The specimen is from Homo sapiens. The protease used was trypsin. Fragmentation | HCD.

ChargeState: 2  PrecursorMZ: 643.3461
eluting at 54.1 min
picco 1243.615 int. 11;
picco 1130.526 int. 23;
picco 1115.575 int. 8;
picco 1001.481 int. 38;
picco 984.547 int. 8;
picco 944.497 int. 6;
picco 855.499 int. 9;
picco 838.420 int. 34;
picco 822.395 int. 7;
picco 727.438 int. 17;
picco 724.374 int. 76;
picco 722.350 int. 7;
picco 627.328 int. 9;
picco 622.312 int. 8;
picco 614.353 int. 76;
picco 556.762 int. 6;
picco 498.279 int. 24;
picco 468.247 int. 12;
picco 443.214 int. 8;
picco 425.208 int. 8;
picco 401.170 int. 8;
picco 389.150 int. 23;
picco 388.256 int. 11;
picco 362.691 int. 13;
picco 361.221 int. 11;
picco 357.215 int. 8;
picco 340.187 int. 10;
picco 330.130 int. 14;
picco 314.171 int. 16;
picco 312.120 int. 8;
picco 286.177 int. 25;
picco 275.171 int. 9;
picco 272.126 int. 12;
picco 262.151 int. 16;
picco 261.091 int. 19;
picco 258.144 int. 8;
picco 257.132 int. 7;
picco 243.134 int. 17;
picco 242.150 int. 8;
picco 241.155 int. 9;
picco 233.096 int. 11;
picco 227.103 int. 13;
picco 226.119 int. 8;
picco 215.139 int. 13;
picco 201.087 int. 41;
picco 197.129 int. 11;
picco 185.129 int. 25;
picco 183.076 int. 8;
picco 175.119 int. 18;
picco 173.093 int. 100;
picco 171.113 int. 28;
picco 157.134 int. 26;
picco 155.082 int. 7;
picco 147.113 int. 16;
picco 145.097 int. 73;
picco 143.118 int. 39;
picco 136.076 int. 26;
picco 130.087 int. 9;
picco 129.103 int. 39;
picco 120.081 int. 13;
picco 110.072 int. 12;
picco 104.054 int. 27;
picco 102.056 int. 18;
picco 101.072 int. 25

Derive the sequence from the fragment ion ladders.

Charge 2+ and m/z 643.3461 put the neutral mass of the precursor at 1284.678 Da.

y ions read from the C-terminal end; the starting point is water plus a proton (19.018):
y1 147.113: +128.095 = K
y2 275.171: +128.058 = Q
y3 388.256: +113.085 = L/I
y5 614.353: +226.097 = maybe E + P; order not shown
y6 727.438: +113.085 = L/I
y7 855.499: +128.061 = Q
y8 984.547: +129.048 = E
y9 1115.575: +131.028 = M
Subtracting the last y ion from MH+: 170.11 = maybe A + V, or G + L/I; order not shown

That gives [gap 170.11]MEQL[gap 226.097]LQK; these steps do not settle the rest. I and L are not distinguished.

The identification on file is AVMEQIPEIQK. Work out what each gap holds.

The gap of 170.11 is AV, calculated 170.106.
The gap of 226.097 is PE, calculated 226.095.
The whole peptide comes to 1284.675 Da, against 1284.678 measured.

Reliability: confident
Fragment ions: 147.11 -> y1; 275.17 -> y2; 388.26 -> y3; 614.35 -> y5; 727.44 -> y6; 855.50 -> y7; 984.55 -> y8; 1115.58 -> y9; 171.11 -> b2; 129.10 -> y1-18; 130.09 -> y1-17; 258.14 -> y2-17; 143.12 -> a2; 340.19 -> int IPE; 389.15 -> int MEQ; 468.25 -> int EQIP; 101.07 -> Q immonium; 102.06 -> E immonium; 104.05 -> M immonium